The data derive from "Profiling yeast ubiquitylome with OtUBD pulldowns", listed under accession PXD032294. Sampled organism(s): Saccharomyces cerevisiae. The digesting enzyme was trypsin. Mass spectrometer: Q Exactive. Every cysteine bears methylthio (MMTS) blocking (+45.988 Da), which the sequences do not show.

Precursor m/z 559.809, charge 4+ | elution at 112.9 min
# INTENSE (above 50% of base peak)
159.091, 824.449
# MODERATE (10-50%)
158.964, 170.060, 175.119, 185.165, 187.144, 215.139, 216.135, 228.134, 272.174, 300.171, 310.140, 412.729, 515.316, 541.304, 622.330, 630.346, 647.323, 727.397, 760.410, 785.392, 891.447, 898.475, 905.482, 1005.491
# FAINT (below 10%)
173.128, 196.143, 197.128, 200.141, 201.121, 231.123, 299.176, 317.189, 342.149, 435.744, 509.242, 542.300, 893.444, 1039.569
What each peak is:
mz,ion
159.091,imm. W
173.128,internal-LS-CO
187.144,internal-TI-CO
197.128,internal-TI-H2O
201.121,internal-LS
215.139,internal-TI
216.135,internal-SK
272.174,internal-LW-CO
300.171,internal-LW
310.140,internal-PPN(+0.98)
412.729,y8++
509.242,b4+
515.316,y5+
622.330,b5+
630.346,y6+
727.397,y7+
785.392,b6+
824.449,y8+
898.475,b7+
1039.569,y10+
Top candidate: KHQDLYLWLSKPPN(+0.98)GPTIK
Probability: 99%
Modifications: deamidation on N14
Molecular formula: C105H162N26O28
Monoisotopic mass: 2235.2052 Da
Explained intensity: 62%
Bonds covered: 9 of 18
Protein match: Ribosome biogenesis protein BRX1 (BRX1, Q08235)
Residues: 93-111